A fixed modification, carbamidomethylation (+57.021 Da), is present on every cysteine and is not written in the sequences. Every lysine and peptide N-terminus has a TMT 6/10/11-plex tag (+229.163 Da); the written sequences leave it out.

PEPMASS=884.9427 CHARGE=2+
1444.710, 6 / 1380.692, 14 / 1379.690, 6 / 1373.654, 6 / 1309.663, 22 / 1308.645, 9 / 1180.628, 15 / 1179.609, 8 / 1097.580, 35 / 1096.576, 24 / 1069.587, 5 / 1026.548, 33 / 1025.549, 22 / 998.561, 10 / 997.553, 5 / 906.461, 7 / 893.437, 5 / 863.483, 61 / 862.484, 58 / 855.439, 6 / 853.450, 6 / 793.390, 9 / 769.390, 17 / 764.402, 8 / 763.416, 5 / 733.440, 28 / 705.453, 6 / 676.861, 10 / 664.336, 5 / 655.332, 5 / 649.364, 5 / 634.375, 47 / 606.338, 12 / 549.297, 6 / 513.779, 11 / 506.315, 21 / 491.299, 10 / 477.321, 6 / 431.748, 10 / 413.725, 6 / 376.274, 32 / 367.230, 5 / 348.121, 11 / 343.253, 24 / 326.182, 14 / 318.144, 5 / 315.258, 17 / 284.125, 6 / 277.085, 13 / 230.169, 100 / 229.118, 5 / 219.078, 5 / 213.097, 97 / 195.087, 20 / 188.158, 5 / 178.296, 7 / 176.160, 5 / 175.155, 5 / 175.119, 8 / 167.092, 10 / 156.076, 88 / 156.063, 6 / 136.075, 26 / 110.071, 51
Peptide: LYQVEYAM(ox)EAIGH
Probability: 99%
Modifications: oxidation on M8 | Calculated monoisotopic mass: 1767.8705 Da | Precursor mass error: +0.2 ppm | Intensity explained: 64% | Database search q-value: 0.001
Assigned peaks: 230.169 cleaved tag; 213.097 y2; 156.076 y1; 863.483 b5 13C; 862.484 b5; 110.071 immonium H; 634.375 b3; 733.440 b4; 136.075 immonium Y; 343.253 b1; 1096.576 b7; 1025.549 b6; 506.315 b2; 195.087 y2-H2O; 315.258 a1; 326.182 y3; 277.085 internal M(ox)E; 348.121 internal AM(ox)E; 1379.690 b10-CH4SO; 219.078 internal AM(ox); 997.553 a6; 229.118 internal VE

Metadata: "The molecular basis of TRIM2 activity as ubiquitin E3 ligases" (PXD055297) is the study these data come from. The study's record names Homo sapiens and Mus musculus. Sample details: method: TMT isobaric labelling, high pH reversed-phase fractionation, nanoLC-MS/MS DDA; fraction: fraction 10. Proteins were subjected to digestion with trypsin. MS2 fragmentation method: HCD.